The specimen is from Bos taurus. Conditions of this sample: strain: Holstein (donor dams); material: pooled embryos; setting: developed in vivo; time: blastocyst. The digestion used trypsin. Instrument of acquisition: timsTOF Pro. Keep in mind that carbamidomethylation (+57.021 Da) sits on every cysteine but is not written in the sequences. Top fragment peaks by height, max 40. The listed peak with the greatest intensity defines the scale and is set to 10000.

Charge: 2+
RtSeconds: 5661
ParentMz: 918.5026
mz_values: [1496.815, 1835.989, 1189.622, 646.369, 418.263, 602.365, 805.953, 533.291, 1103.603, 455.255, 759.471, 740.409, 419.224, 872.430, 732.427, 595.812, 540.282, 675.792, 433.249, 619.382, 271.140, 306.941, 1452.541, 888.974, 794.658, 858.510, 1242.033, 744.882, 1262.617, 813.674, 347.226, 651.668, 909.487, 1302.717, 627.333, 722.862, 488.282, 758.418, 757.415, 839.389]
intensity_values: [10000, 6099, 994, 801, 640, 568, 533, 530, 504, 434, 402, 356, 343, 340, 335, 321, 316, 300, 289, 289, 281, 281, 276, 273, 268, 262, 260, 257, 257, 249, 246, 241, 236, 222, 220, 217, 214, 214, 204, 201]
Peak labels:
ion	m/z
y3	347.226
y4	418.263
y5	533.291
y6	646.369
y7	759.471
y8	858.510
y11	1189.622
y12	1302.717
y14	1496.815
y14-17^2	740.409
b4-18	419.224
prec-18^2	909.487
prec	1835.989
Proposed peptides: {"EPLPPLSEDVLLDALSK": "99%"}
Modifications: none
Matched intensity: 72%
Backbone bonds with an ion: 9 of 16
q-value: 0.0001
Neutral mass: 1834.991 Da
Residues whose order the peaks leave open: E1-L3, S7-D9, L15-K17